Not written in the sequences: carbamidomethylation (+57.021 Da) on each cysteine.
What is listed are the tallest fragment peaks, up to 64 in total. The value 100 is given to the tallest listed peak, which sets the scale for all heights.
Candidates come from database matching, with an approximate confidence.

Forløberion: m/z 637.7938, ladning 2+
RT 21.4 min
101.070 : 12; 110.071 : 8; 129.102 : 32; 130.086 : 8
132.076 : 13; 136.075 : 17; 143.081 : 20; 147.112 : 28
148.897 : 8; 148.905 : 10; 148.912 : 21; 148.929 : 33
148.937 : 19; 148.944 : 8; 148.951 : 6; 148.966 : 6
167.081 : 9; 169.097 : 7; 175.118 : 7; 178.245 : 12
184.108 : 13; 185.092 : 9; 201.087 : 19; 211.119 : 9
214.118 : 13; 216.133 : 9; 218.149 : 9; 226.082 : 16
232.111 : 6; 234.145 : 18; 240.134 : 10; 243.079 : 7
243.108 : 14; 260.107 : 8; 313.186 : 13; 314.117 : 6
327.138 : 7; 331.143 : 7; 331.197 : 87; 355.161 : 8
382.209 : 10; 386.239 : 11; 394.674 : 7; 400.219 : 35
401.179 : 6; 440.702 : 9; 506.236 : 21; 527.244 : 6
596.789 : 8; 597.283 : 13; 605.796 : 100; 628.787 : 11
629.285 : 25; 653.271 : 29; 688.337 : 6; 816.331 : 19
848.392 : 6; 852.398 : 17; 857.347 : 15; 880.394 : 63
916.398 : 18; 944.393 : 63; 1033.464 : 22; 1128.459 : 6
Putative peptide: ARYDM[+15.9949]YQPSK [near certain, 99%]
Modifications: oxidation on M5
Elemental formula: C55H83N15O18S
Matched intensity: 54%
Backbone bonds with an ion: 6 of 9
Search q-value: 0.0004
Neutral mass: 1273.573 Da
Order not shown by the fragments: A1-D4
Ion assignments: 147.112 [y1], 234.145 [y2], 331.197 [y3], 506.236 [b4], 653.271 [b5], 327.138 [b5++], 816.331 [b6], 944.393 [b7], 129.102 [y1-H2O], 130.086 [y1-NH3], 216.133 [y2-H2O], 313.186 [y3-H2O], 211.119 [b2-NH3], 880.394 [b7-CH4SO], 916.398 [a7], 605.796 [prec-CH4SO++], 628.787 [prec-H2O++], 629.285 [prec-NH3++], 101.070 [Q immonium], 136.075 [Y immonium]

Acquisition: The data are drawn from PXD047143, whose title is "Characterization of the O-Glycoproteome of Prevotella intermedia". The sample analysed here came from Prevotella intermedia ATCC 25611 = DSM 20706. Experimental condition: strain: ATCC 25611. The enzyme used for digestion was trypsin. Data were collected on Orbitrap Fusion Lumos.